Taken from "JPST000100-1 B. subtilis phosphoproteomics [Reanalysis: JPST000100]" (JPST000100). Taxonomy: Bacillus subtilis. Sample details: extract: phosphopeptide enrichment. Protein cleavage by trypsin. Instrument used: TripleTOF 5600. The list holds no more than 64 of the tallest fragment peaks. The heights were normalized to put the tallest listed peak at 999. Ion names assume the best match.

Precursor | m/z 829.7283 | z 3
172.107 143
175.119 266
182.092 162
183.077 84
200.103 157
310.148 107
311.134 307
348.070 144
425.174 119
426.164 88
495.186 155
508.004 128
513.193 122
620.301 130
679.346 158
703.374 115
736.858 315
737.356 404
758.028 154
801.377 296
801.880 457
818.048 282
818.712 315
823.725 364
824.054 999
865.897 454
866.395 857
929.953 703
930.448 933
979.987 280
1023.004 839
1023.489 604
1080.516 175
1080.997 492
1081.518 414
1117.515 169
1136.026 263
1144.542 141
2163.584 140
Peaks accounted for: {"y1 +R": 175.119, "y5": 679.346, "y9": 1117.515, "y12^2+ +AQR": 736.858, "y13^2+ +E": 801.377, "y14^2+ +E": 865.897, "y15^2+ +K": 929.953, "y17^2+ +SV": 1023.004, "y18^2+ +D": 1080.516, "y19^2+ +Q": 1144.542, "b2 +QA": 200.103, "y19-NH3^2+": 1136.026, "b2-H2O": 182.092, "b2-NH3": 183.077, "b3-H2O": 310.148, "b3-NH3": 311.134, "b4-H2O": 425.174, "b4-NH3": 426.164, "b5-NH3": 513.193, "a2": 172.107, "p-H2O^3+": 823.725, "p-NH3^3+": 824.054, "y12^2+ iso1": 737.356, "y13^2+ iso1": 801.880, "y14^2+ iso1": 866.395, "y15^2+ iso1": 930.448}
Assignment: QAQDSVKEEAQRSGMYYVNQR (near certain)
Modified residues: none | Formula: C103H163N33O37S | Monoisotopic mass: 2486.1608 Da | Mass error: +0.9 ppm | Cleavages seen: 10 of 20 | Source protein: Small ribosomal subunit protein uS2 (rpsB, P21464) | Residues: 75-95 | Species: Bacillus subtilis | Precursor neutral mass: 2486.163 Da | Residues whose order the peaks leave open: Q1-A2, S5-V6, A10-R12, S13-Y16, Y17-Q20